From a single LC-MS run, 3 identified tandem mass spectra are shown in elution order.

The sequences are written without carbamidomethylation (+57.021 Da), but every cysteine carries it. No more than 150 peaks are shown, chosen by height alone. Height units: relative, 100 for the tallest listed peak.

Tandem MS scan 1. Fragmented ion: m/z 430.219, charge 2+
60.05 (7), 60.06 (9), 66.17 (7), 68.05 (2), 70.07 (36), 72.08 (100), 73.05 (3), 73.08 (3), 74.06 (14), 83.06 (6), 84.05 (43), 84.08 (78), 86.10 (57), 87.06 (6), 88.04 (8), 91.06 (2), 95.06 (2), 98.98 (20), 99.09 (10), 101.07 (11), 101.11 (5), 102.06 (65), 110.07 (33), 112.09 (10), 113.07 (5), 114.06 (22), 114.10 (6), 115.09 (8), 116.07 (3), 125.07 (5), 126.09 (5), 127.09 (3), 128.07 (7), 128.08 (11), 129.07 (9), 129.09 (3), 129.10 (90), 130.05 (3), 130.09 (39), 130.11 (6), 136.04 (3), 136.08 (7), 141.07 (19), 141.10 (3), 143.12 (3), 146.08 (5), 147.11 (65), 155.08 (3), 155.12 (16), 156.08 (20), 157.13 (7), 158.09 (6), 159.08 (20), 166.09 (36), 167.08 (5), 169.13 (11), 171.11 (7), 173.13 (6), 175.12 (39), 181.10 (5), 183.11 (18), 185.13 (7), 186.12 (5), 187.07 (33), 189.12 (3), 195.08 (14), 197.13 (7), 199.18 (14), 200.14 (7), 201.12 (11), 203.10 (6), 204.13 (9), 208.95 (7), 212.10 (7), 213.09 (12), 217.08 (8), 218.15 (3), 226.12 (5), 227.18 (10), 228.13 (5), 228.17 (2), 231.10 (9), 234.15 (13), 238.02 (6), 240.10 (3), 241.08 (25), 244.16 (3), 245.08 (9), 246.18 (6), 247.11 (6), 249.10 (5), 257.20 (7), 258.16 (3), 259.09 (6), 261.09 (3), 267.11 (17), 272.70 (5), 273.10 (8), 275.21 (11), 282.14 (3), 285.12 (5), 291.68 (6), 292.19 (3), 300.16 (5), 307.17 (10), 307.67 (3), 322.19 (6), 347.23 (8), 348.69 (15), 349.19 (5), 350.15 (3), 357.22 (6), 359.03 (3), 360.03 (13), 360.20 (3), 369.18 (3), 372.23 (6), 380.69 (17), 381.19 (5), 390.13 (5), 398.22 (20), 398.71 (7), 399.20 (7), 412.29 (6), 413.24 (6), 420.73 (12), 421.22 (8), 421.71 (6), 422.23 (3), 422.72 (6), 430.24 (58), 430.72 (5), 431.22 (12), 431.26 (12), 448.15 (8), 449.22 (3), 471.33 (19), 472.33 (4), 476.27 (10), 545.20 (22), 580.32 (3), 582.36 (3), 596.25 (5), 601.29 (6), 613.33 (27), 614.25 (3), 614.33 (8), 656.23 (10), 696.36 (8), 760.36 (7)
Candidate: VM(ox)HETVK
Conf.: 0.90
Backbone bonds with an ion: 6 of 6; Protein match: Hexokinase-2 (HK2, P52789); Species: Homo sapiens; Order not fixed by the main ion series: none
Labelled peaks: {"72.08": "imm. V", "129.10": "y1-H2O", "84.08": "imm. K-NH3", "102.06": "imm. E", "147.11": "y1", "84.05": "imm. E-H2O", "130.09": "y1-NH3", "110.07": "imm. H", "613.33": "y5", "398.22": "p-CH4SO++", "183.11": "b2-CH4SO", "380.69": "y6++", "348.69": "y6-CH4SO++", "74.06": "imm. T", "307.17": "y5++", "476.27": "y4", "347.23": "y3", "696.36": "y6-CH4SO", "614.33": "y5 iso1", "760.36": "y6", "247.11": "b2", "246.18": "y2", "130.11": "y1-H2O iso1", "349.19": "y6-CH4SO++ iso1", "596.25": "b5-H2O", "101.11": "imm. K", "381.19": "y6++ iso1", "307.67": "y5++ iso1", "73.08": "imm. V iso1", "228.17": "y2-H2O"}

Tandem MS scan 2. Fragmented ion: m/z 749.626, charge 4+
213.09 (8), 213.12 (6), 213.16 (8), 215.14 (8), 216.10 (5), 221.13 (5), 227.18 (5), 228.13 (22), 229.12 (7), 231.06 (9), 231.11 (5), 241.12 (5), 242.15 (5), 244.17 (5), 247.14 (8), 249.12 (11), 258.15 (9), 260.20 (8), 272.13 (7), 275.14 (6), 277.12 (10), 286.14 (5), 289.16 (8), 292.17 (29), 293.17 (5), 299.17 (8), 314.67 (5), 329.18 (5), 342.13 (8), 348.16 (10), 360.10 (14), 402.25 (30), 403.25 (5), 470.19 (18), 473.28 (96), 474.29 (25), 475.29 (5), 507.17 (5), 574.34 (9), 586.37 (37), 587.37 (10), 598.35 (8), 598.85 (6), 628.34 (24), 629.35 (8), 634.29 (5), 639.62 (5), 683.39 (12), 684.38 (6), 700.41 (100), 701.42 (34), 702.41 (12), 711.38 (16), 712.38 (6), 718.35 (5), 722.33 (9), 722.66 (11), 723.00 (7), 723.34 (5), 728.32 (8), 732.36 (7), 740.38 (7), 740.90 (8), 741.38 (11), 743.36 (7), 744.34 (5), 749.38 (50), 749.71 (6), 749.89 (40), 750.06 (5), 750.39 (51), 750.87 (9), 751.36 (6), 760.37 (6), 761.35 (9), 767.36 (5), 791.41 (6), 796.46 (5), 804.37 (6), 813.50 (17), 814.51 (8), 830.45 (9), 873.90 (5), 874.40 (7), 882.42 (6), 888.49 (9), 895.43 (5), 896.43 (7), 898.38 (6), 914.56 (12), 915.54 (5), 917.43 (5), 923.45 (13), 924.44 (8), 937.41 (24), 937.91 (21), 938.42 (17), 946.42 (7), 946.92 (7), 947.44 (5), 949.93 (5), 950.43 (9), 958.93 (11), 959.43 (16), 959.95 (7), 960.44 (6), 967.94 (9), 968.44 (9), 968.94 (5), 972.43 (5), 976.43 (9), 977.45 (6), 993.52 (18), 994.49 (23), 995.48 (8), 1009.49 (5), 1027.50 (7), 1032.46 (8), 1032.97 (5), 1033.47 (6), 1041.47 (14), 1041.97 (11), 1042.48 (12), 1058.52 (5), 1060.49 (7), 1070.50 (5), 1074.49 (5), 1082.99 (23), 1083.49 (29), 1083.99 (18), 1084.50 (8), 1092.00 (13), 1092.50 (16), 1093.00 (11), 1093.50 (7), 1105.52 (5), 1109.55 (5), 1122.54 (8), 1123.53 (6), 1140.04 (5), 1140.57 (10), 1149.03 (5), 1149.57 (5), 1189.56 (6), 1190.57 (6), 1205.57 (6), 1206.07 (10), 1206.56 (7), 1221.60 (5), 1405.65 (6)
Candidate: YKPDEQPSLMPHHDASTFTINIALNR
Conf.: 0.99
Backbone bonds with an ion: 14 of 25; Protein match: Procollagen-lysine,2-oxoglutarate 5-dioxygenase 1 (PLOD1, Q02809); Species: Homo sapiens; Order not fixed by the main ion series: Y1-K2, P3-Q6, P7-L9, P11-A15, N25-R26
Labelled peaks: {"700.41": "y6", "473.28": "y4", "586.37": "y5", "701.42": "y6 iso1", "402.25": "y3", "1083.49": "b19-H2O++ iso1", "292.17": "b2", "474.29": "y4 iso1", "1082.99": "b19-H2O++", "228.13": "int. IN", "470.19": "int. PDEQ", "1083.99": "b19-H2O++ iso2", "813.50": "y7", "959.43": "b17-NH3++", "1092.50": "b19++ iso1", "1041.47": "b18++", "1092.00": "b19++", "1042.48": "b18++ iso2", "683.39": "y6-NH3", "914.56": "y8", "958.93": "b17-H2O++", "1093.00": "b19++ iso2", "1041.97": "b18++ iso1", "249.12": "int. TF", "587.37": "y5 iso1", "1206.07": "b21++ iso1", "968.44": "b17++ iso1", "761.35": "b6", "967.94": "b17++", "1084.50": "b19-H2O++ iso3", "289.16": "y2", "342.13": "int. PDE", "299.17": "int. NIA", "1032.46": "b18-H2O++", "814.51": "y7 iso1", "213.09": "int. PD", "215.14": "int. TI", "874.40": "b15++ iso1", "272.13": "y2-NH3", "1093.50": "b19++ iso3", "1206.56": "b21++ iso2", "1205.57": "b21++", "275.14": "b2-NH3", "1189.56": "b10", "1190.57": "b10 iso1", "1405.65": "b12-H2O", "917.43": "b16++", "873.90": "b15++", "1109.55": "y20-NH3++", "293.17": "b2 iso1", "221.13": "int. TF-CO", "475.29": "y4 iso2", "968.94": "b17++ iso2", "231.11": "int. TF-H2O", "329.18": "int. TIN", "403.25": "y3 iso1", "796.46": "y7-NH3", "1058.52": "b9"}

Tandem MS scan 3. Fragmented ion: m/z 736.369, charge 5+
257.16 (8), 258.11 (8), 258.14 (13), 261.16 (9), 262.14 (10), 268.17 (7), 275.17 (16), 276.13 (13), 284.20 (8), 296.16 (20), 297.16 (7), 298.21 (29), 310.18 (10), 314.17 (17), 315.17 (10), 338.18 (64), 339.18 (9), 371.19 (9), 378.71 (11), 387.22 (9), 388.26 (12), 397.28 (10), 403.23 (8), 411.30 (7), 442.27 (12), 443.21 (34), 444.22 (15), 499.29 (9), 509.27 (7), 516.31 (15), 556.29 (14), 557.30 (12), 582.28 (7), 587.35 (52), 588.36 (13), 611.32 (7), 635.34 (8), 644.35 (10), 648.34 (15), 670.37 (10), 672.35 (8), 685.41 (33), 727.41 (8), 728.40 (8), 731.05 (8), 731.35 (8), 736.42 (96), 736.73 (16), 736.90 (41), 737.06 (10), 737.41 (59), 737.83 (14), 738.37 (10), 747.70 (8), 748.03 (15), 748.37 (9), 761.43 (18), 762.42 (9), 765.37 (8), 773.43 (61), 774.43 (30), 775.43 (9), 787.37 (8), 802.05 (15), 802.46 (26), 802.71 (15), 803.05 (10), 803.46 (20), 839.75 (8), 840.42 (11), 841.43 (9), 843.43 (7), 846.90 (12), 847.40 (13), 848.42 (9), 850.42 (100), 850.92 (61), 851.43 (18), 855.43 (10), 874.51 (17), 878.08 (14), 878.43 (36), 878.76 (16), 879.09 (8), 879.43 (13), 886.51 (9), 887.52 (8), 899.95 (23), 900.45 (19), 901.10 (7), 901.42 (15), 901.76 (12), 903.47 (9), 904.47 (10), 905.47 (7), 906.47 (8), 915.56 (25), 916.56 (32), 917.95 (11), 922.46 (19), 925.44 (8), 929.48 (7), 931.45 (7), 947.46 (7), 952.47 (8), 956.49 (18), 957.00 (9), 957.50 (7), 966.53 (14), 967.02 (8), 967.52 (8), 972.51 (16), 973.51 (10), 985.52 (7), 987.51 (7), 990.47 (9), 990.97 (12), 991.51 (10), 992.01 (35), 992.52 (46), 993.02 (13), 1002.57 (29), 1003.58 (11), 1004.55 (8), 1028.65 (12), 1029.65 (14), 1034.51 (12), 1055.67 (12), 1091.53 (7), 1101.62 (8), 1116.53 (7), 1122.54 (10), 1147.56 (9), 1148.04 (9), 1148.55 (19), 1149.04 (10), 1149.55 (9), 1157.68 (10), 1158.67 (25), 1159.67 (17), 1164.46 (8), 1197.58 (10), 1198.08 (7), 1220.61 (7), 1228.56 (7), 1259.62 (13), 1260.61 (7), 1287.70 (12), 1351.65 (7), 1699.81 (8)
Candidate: THVPM(ox)LQVWTADKPHPQEEYLDCLWAQIQK
Conf.: 0.90
Backbone bonds with an ion: 13 of 29; Protein match: Nuclear cap-binding protein subunit 1 (NCBP1, Q09161); Species: Homo sapiens; Order not fixed by the main ion series: T1-V3, P4-Q7, V8-Q17, Q29-K30
Labelled peaks: {"338.18": "b3", "773.43": "y6", "587.35": "y5", "992.52": "b17++ iso1", "992.01": "b17++", "774.43": "y6 iso1", "275.17": "y2", "748.03": "b19+++ iso1", "802.05": "b20+++", "516.31": "y4", "878.08": "b22+++", "993.02": "b17++ iso2", "258.14": "y2-NH3", "388.26": "y3", "378.71": "y6-NH3++", "315.17": "int. ADK", "904.47": "b8-H2O", "886.51": "y7", "748.37": "b19+++ iso2", "339.18": "b3 iso1", "387.22": "y6++", "499.29": "y4-NH3", "952.47": "y23+++", "887.52": "y7 iso1", "257.16": "y2-H2O", "839.75": "b21+++", "747.70": "b19+++", "906.47": "b8-H2O iso2", "931.45": "b23+++", "905.47": "b8-H2O iso1", "1091.53": "b9-NH3"}

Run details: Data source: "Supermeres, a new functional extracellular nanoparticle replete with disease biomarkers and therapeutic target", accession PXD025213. The sample is from Homo sapiens. Digestion protease: trypsin. MS instrument: Q Exactive Plus | fragmentation: HCD.